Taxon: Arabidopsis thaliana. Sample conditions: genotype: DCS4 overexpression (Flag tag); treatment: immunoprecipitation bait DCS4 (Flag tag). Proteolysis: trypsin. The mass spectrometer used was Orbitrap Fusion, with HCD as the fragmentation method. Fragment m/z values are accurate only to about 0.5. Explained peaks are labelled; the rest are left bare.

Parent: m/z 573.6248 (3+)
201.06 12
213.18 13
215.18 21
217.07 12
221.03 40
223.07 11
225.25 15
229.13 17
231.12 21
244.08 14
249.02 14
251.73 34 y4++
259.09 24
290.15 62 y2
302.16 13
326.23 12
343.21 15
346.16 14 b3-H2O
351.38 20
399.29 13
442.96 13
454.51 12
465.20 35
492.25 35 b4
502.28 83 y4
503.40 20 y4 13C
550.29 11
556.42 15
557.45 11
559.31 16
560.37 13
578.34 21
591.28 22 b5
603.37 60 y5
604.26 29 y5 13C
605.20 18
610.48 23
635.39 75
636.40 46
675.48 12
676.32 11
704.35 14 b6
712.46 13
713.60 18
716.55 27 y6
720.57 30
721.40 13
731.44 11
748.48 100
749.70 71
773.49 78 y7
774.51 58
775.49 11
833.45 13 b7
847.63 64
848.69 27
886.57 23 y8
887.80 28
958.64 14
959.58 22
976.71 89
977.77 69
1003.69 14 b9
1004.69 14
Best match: TFDQVLELGITPDDR
Reliability: 99%
Modifications: none
Chemical formula: C75H119N19O27
Calculated monoisotopic mass: 1717.8523 Da
Mass error: +0.2 ppm
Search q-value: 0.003
Observed mass: 1717.853 Da
Order not shown by the fragments: T1-Q4, P12-D13, D14-R15